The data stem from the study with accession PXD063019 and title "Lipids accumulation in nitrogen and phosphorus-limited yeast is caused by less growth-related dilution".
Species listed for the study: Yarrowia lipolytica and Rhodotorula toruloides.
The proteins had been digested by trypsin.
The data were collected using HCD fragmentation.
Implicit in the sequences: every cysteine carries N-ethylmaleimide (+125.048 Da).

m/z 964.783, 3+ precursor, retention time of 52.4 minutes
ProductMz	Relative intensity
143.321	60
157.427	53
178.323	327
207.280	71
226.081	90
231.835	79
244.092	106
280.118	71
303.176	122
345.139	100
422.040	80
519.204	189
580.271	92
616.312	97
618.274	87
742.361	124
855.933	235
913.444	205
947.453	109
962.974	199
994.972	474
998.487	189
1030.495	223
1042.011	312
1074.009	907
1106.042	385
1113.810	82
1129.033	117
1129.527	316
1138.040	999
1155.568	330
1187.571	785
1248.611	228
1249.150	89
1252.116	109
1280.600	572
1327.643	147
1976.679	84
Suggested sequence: SSSAGEVQSAYDNLRPAPDM[+15.9949]AISPEQR
Confidence: very strong, 98%
Modified residues: oxidation on M20; Theoretical neutral mass: 2891.3356 Da; Bond coverage: 15 of 26; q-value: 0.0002; Protein's organism: Rhodotorula toruloides; Observed mass: 2891.327 Da; Termini: one end was not made by the enzyme; Stretches of unproven order: S1-A4, N13-L14, P16-A17, P18-D19, M20-I22, S23-E25, Q26-R27
Marked peaks: 1138.040 = y20²⁺ | 1074.009 = y19²⁺ | 1187.571 = y21²⁺ | 1280.600 = y23²⁺ | 994.972 = y17²⁺ | 1106.042 = y20-CH4SO²⁺ | 1155.568 = y21-CH4SO²⁺ | 1129.527 = y20-NH3²⁺ | 1042.011 = y19-CH4SO²⁺ | 855.933 = y15²⁺ | 1248.611 = y23-CH4SO²⁺ | 1030.495 = y18²⁺ | 913.444 = y16²⁺ | 962.974 = y17-CH4SO²⁺ | 998.487 = y9-CH4SO | 519.204 = b6 | 1327.643 = y12 | 742.361 = y13²⁺ | 303.176 = y2 | 1129.033 = y20-H2O²⁺ | 1252.116 = y22²⁺ | 947.453 = y8 | 244.092 = b3-H2O | 345.139 = internal SAGE | 616.312 = y5 | 580.271 = y10²⁺ | 618.274 = b7